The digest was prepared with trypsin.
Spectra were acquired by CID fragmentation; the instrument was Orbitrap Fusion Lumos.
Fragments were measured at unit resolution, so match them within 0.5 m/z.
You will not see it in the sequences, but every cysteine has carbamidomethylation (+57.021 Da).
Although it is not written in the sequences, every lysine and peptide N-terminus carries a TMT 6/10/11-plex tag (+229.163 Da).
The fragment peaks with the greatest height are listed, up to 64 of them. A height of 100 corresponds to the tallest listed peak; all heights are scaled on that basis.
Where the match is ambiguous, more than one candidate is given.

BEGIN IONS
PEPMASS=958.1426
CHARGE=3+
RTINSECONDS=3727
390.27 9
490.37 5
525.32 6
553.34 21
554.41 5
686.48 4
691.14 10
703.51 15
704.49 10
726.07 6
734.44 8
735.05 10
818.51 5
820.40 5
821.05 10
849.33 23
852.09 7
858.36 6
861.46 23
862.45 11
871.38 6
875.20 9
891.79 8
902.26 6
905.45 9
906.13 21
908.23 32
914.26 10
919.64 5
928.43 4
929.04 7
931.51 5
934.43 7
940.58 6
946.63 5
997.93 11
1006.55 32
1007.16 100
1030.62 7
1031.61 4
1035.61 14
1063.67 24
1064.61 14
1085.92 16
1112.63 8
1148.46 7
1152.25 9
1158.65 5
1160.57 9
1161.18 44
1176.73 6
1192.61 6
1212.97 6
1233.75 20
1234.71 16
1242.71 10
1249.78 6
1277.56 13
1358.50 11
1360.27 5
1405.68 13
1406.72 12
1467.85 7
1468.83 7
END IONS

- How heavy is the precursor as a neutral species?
  2871.406 Da, obtained as 3 × (m/z − 1.00728).

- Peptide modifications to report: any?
  No, there is none to report.

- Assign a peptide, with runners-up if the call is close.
  CYPPPSVQSCPHGLGSTDNVNK (very strong, 99%)

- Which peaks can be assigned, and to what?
  490.37 y_2, 703.51 y_4, 818.51 y_5, 919.64 y_6, 1006.55 y_7, 1063.67 y_8, 1176.73 y_9, 1233.75 y_10, 1467.85 y_12, 734.44 y_12^2, 1160.57 y_20^2, 390.27 b_1, 553.34 b_2, 931.51 b_6, 1030.62 b_7, 1158.65 b_8, 1405.68 b_10, 820.40 b_12^2, 905.45 b_14^2, 1085.92 b_18^2, 525.32 a_2, 554.41 b_2+i, 1031.61 b_7+i, 1064.61 y_8+i, 1234.71 y_10+i, 1406.72 b_10+i, 1468.83 y_12+i

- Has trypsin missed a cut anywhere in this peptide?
  None were missed.

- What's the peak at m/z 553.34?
  The m/z 553.34 peak is b_2, meaning the first 2 residues (CY), charge 1+.

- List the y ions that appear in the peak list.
  y2, y4, y5, y6, y7, y8, y9, y10, y12 and y20.